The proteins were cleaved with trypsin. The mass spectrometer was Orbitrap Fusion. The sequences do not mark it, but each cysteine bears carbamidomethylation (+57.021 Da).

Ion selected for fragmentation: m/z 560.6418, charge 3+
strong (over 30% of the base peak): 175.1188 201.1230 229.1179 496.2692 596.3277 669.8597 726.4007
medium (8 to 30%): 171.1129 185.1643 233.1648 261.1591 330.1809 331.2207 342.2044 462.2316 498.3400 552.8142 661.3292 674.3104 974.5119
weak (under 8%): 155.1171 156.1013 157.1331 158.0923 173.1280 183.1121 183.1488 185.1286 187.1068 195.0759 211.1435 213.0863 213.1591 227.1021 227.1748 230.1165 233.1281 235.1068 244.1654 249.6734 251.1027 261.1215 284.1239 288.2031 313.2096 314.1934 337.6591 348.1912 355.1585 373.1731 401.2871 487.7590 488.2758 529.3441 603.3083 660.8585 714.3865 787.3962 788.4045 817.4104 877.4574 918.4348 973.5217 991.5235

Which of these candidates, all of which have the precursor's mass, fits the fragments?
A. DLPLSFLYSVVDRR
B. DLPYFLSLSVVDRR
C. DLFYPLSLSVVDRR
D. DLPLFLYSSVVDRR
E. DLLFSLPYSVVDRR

Choice E (DLLFSLPYSVVDRR). The b and y ions that match come to 4 for A, 4 for B, 4 for C, 4 for D and 10 for E.

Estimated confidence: 99%
Matched peaks: y1-NH3 = 158.0923, y1 = 175.1188, int LP-CO = 183.1488, int SV = 187.1068, a2 = 201.1230, int LP = 211.1435, int LL = 227.1748, b2 = 229.1179, int PY-CO = 233.1281, int LF-CO = 233.1648, int FS = 235.1068, int YS = 251.1027, int PY = 261.1215, int LF = 261.1591, y2-H2O = 313.2096, y2-NH3 = 314.1934, int LFS-H2O = 330.1809, y2 = 331.2207, b3 = 342.2044, int LFS = 348.1912, y8-NH3++ = 487.7590, y8++ = 496.2692, y9++ = 552.8142, y10++ = 596.3277, y11-H2O++ = 660.8585, y11++ = 669.8597, y6-NH3 = 714.3865, y12++ = 726.4007, y7-NH3 = 877.4574, y8-H2O = 973.5217, y8-NH3 = 974.5119, y8 = 991.5235